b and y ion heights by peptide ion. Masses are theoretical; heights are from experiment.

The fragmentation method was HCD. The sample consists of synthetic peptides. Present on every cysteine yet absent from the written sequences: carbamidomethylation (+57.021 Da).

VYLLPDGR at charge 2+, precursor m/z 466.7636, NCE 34
<pre>
175.119,0.31 (y1)
222.614,0.07 (y4++)
232.140,0.94 (y2)
263.139,0.79 (b2)
279.156,0.01 (y5++)
347.167,0.04 (y3)
376.223,0.15 (b3)
444.220,0.77 (y4)
557.304,0.51 (y5)
670.388,1.00 (y6)
833.452,0.22 (y7)
</pre>

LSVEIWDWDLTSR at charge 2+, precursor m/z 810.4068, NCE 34
<pre>
175.119,0.09 (y1)
201.123,0.20 (b2)
262.151,0.03 (y2)
300.192,0.06 (b3)
363.199,0.06 (y3)
429.234,0.21 (b4)
476.283,0.22 (y4)
542.318,0.01 (b5)
591.310,0.10 (y5)
728.398,0.01 (b6)
777.389,0.46 (y6)
892.416,0.41 (y7)
1078.495,1.00 (y8)
1191.579,0.38 (y9)
1320.622,0.25 (y10)
1419.690,0.07 (y11)
1506.722,0.05 (y12)
</pre>

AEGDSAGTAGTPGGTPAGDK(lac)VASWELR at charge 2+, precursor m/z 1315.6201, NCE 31
<pre>
175.119,0.15 (y1)
258.108,0.08 (b3)
288.203,0.29 (y2)
373.135,0.09 (b4)
417.246,0.34 (y3)
531.205,0.17 (b6)
588.226,0.04 (b7)
603.325,0.12 (y4)
689.274,0.14 (b8)
690.357,0.32 (y5)
760.311,0.14 (b9)
761.394,0.45 (y6)
808.407,0.03 (y15++)
856.934,0.21 (y16++)
918.380,0.25 (b11)
1050.521,0.15 (y21++)
1060.579,0.10 (y8)
1175.605,0.03 (y9)
1232.627,0.22 (y10)
1400.717,0.42 (y12)
1615.807,0.06 (y15)
1712.860,1.00 (y16)
1813.908,0.05 (y17)
</pre>

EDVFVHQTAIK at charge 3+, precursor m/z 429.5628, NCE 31
<pre>
147.113,0.50 (y1)
166.121,0.01 (y3++)
216.644,0.01 (y4++)
245.077,0.08 (b2)
260.197,0.12 (y2)
280.674,0.01 (y5++)
331.234,0.06 (y3)
344.145,0.01 (b3)
349.203,1.00 (y6++)
364.174,0.01 (b6++)
398.737,0.52 (y7++)
428.203,0.01 (b7++)
432.282,0.12 (y4)
472.272,0.62 (y8++)
514.246,0.01 (b9++)
521.806,0.12 (y9++)
560.340,0.27 (y5)
579.319,0.07 (y10++)
697.399,0.48 (y6)
796.468,0.10 (y7)
855.400,0.01 (b7)
943.536,0.02 (y8)
956.447,0.01 (b8)
1042.604,0.01 (y9)
</pre>

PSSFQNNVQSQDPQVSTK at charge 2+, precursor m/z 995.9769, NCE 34
<pre>
147.113,0.08 (y1)
185.092,0.06 (b2)
248.160,0.08 (y2)
272.124,0.09 (b3)
335.193,0.35 (y3)
419.193,0.05 (b4)
434.261,0.17 (y4)
547.251,0.11 (b5)
562.320,0.03 (y5)
659.372,1.00 (y6)
661.294,0.08 (b6)
774.399,0.15 (y7)
775.337,0.08 (b7)
874.405,0.14 (b8)
902.458,0.04 (y8)
989.490,0.23 (y9)
1002.464,0.06 (b9)
1117.548,0.18 (y10)
1216.617,0.10 (y11)
1330.660,0.08 (y12)
1332.582,0.11 (b12)
1444.703,0.10 (y13)
1572.761,0.03 (y14)
</pre>

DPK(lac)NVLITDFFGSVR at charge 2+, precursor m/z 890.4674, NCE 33
<pre>
175.119,0.19 (y1)
213.087,0.06 (b2)
274.187,0.03 (y2)
361.219,0.02 (y3)
413.203,0.60 (b3)
414.206,0.12 (y7++)
418.241,0.08 (y4)
527.246,0.46 (b4)
565.309,0.07 (y5)
608.316,0.03 (b10++)
626.314,0.34 (b5)
712.378,0.44 (y6)
739.398,0.15 (b6)
827.405,0.16 (y7)
852.483,0.03 (b7)
928.452,0.62 (y8)
953.530,0.01 (b8)
1041.536,0.65 (y9)
1154.620,1.00 (y10)
1253.689,0.37 (y11)
1367.732,0.45 (y12)
1567.848,0.07 (y13)
</pre>

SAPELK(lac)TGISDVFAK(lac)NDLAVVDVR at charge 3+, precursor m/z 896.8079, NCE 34
<pre>
159.076,0.03 (b2)
175.119,0.19 (y1)
256.129,0.02 (b3)
274.187,1.00 (y2)
349.690,0.01 (b6++)
385.172,0.05 (b4)
389.214,0.26 (y3)
485.266,0.01 (b9++)
488.283,0.25 (y4)
498.256,0.11 (b5)
587.351,0.27 (y5)
600.833,0.02 (y10++)
636.351,0.01 (y11++)
658.388,0.47 (y6)
698.372,0.16 (b6)
771.472,0.32 (y7)
799.420,0.05 (b7)
856.441,0.05 (b8)
886.499,0.29 (y8)
969.525,0.09 (b9)
1000.542,0.62 (y9)
1056.557,0.02 (b10)
1171.584,0.08 (b11)
1200.658,0.30 (y10)
1270.652,0.07 (b12)
1271.695,0.32 (y11)
1417.721,0.03 (b13)
1418.764,0.16 (y12)
1488.758,0.03 (b14)
1517.832,0.01 (y13)
1719.891,0.01 (y15)
</pre>

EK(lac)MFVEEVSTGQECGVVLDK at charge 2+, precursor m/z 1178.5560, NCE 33
<pre>
147.113,0.41 (y1)
262.140,0.41 (y2)
330.166,1.00 (b2)
461.206,0.41 (b3)
474.292,0.69 (y4)
</pre>

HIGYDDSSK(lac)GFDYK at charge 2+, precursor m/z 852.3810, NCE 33
<pre>
147.113,0.64 (y1)
251.150,0.94 (b2)
308.172,0.10 (b3)
310.176,0.78 (y2)
425.203,0.20 (y3)
471.235,0.04 (b4)
566.749,0.03 (b10++)
572.271,0.10 (y4)
629.293,0.39 (y5)
701.289,0.13 (b6)
829.409,0.24 (y6)
875.353,0.08 (b8)
916.441,0.12 (y7)
1003.473,0.28 (y8)
1075.469,0.11 (b9)
1118.500,0.14 (y9)
1132.491,0.13 (b10)
1233.527,0.16 (y10)
1279.559,0.05 (b11)
1394.586,0.39 (b12)
1396.590,0.08 (y11)
1453.612,1.00 (y12)
1557.649,0.06 (b13)
1566.696,0.22 (y13)
</pre>

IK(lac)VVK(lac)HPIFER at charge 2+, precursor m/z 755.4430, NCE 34
<pre>
175.119,0.37 (y1)
304.162,0.03 (y2)
314.207,0.94 (b2)
399.716,0.06 (y6++)
413.276,0.50 (b3)
451.230,0.10 (y3)
499.775,0.05 (y7++)
512.344,0.13 (b4)
549.309,0.06 (y8++)
564.314,0.07 (y4)
598.843,0.08 (y9++)
661.367,0.98 (y5)
698.901,0.17 (y10++)
712.460,0.05 (b5)
798.426,0.83 (y6)
849.519,0.10 (b6)
998.542,0.67 (y7)
1097.610,0.88 (y8)
1196.679,1.00 (y9)
1396.795,0.05 (y10)
</pre>

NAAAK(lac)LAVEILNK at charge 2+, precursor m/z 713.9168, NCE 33
<pre>
147.113,0.31 (y1)
186.087,1.00 (b2)
257.124,0.97 (b3)
261.156,0.61 (y2)
328.162,0.34 (b4)
374.240,0.39 (y3)
487.324,0.32 (y4)
528.278,0.22 (b5)
550.340,0.04 (y9++)
616.366,0.36 (y5)
641.362,0.08 (b6)
712.399,0.06 (b7)
715.435,0.36 (y6)
786.472,0.97 (y7)
811.467,0.04 (b8)
899.556,0.91 (y8)
1099.672,0.42 (y9)
1170.709,0.54 (y10)
1241.746,0.26 (y11)
</pre>